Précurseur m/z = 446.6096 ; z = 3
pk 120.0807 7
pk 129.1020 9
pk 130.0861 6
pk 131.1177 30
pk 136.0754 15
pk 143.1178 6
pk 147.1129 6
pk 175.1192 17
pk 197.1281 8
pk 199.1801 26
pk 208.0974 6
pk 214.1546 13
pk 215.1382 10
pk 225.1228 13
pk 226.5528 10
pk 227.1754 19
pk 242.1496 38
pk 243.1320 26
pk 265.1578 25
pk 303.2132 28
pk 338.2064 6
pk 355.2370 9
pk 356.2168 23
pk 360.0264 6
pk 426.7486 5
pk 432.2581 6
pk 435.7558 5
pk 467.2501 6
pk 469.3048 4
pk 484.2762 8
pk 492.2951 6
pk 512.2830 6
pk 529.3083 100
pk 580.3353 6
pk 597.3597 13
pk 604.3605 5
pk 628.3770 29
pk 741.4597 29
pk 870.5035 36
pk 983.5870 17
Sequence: LQILEIVPEKR, probability 0.99
PTMs: none; Precursor error: -0.6 ppm; Bonds covered: 9 of 10; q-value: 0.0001
Fragment assignments:
529.3083: y4
242.1496: b2
870.5035: y7
628.3770: y5
741.4597: y6
303.2132: y2
199.1801: int IL-CO
243.1320: int LE
265.1578: y4^2
356.2168: int ILE
227.1754: int IL
175.1192: y1
983.5870: y8
214.1546: a2
597.3597: b5
225.1228: b2-NH3
215.1382: int LE-CO
355.2370: b3
484.2762: int QILE
197.1281: int VP
512.2830: y4-NH3
580.3353: b5-NH3
432.2581: y3
338.2064: b3-NH3
492.2951: y8^2
604.3605: y10-NH3^2
426.7486: y7-H2O^2
435.7558: y7^2
469.3048: int ILEI

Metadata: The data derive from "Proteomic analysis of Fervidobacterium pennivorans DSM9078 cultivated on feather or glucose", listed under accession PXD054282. The analysed material came from Fervidobacterium pennivorans DSM 9078. The sample: strain: DSM 9078; genome: CP003260. Cleaved with trypsin. Instrument = Orbitrap Exploris 480.